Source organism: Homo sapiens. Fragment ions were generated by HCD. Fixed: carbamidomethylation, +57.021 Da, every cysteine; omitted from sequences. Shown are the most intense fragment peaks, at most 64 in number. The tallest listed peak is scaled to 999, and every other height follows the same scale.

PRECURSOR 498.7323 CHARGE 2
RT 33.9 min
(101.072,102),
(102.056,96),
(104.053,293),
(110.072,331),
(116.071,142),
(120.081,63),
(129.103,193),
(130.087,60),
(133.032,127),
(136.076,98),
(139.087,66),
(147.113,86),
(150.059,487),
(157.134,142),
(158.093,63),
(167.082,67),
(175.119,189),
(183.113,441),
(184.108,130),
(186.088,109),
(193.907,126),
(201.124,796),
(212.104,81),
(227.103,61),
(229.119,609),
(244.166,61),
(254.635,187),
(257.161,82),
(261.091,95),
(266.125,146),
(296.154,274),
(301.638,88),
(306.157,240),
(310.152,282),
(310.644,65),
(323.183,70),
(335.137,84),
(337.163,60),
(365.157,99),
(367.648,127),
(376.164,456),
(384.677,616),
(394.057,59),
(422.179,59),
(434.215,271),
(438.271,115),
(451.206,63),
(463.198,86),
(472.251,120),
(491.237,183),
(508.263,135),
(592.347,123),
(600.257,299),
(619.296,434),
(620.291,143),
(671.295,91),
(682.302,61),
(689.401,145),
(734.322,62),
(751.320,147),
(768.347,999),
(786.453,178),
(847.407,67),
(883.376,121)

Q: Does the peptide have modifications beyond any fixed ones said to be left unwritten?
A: Nope.

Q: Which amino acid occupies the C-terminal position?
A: Methionine (M)

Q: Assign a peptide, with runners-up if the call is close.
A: LDPAHQGQM, 99%

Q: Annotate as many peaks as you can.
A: 101.072 = imm. Q | 104.053 = imm. M | 110.072 = imm. H | 150.059 = y1 | 158.093 = QG-CO internal | 186.088 = QG internal | 201.124 = a2 | 229.119 = b2 | 261.091 = y2-NH3 | 266.125 = HQ internal | 306.157 = PAH internal | 335.137 = y3 | 337.163 = AHQ internal | 376.164 = y7-NH3++ | 384.677 = y7++ | 434.215 = PAHQ internal | 451.206 = HQGQ internal | 463.198 = y4 | 491.237 = PAHQG internal | 600.257 = y5 | 619.296 = PAHQGQ internal | 671.295 = y6 | 751.320 = y7-NH3 | 768.347 = y7 | 847.407 = b8 | 883.376 = y8

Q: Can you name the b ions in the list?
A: b2 and b8.

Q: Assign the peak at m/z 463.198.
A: The peak at m/z 463.198 is assigned to y4, which represents the last 4 residues (QGQM), charge 1+.

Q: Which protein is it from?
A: Mucin-5B (MUC5B, Q9HC84), residues 550 to 558.